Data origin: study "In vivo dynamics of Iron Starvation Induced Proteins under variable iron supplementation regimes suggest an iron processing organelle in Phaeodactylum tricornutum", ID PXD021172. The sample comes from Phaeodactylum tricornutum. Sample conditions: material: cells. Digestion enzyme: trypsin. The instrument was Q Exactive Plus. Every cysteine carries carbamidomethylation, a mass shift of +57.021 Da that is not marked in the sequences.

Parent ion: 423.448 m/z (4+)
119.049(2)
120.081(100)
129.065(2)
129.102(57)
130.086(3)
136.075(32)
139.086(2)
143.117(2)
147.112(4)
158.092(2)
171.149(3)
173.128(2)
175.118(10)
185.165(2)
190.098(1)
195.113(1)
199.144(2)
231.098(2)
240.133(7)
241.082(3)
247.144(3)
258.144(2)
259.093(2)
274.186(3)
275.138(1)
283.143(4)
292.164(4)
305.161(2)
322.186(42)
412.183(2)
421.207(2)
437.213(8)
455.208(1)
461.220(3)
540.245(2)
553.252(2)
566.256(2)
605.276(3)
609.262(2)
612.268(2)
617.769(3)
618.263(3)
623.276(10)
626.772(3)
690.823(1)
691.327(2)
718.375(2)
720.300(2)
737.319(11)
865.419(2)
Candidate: FYKEEEKNGEDFR, 99%
Chemical formula: C75H107N19O26
Explained intensity: 72%
Bond coverage: 9 of 12
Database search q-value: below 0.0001
Protein match: Phosphoglycerate kinase (PTTT1_LOCUS21198, A0A8J9S5R0)
Location: 148-160
Organism: Phaeodactylum tricornutum
Marked peaks:
mz,ion
120.081,imm(F)
136.075,imm(Y)
158.092,y1-NH3
175.118,y1
231.098,internal EE-CO
240.133,internal KE-H2O
241.082,internal EE-H2O
258.144,internal KE
259.093,internal EE
283.143,a2
292.164,internal YK
305.161,y2-NH3
322.186,y2
421.207,internal YKE
437.213,y3
553.252,y9-H2O^2
566.256,y4
617.769,y10-H2O^2
618.263,y10-NH3^2
623.276,y5
626.772,y10^2
690.823,y11^2
691.327,y11^2 13C
720.300,y6-NH3
737.319,y6
865.419,y7